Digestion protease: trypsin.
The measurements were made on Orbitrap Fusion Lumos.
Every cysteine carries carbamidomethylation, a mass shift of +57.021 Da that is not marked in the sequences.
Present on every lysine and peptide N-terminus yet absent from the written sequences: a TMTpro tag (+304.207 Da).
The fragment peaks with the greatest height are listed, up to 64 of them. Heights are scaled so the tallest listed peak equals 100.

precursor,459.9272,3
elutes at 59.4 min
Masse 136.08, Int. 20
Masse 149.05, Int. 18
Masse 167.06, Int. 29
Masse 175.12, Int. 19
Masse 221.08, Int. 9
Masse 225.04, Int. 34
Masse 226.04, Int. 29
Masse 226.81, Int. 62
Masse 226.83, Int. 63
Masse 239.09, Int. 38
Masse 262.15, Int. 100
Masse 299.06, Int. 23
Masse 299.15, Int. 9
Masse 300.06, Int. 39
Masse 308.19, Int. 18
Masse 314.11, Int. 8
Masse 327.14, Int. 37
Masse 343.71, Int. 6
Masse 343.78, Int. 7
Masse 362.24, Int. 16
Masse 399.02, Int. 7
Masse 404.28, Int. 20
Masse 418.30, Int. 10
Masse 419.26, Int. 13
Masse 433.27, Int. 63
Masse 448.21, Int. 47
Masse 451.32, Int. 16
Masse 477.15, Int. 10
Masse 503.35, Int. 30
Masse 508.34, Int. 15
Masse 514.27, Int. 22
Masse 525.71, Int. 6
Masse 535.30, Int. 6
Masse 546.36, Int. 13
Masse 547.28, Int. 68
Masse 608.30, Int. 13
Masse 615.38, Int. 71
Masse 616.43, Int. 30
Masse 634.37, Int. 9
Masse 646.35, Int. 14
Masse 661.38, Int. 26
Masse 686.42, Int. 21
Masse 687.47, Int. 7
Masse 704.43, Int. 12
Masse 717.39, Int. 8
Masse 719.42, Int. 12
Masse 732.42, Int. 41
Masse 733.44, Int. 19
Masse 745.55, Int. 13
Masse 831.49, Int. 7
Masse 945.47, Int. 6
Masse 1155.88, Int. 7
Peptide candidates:
- GALS(fo)AVVADSR: high
Elemental formula: C52[13C]7H101N15[15N]2O20 | Calculated monoisotopic mass: 1376.7584 Da | Cleavages seen: 9 of 10 | Neutral mass: 1376.760 Da | Order not fixed by the main ion series: A8-D9
What each peak is: 262.15 (y2), 547.28 (y5), 433.27 (b2), 448.21 (y4), 732.42 (b5), 661.38 (b4), 175.12 (y1), 362.24 (b1), 646.35 (y6), 546.36 (b3), 704.43 (a5), 717.39 (y7), 831.49 (b6)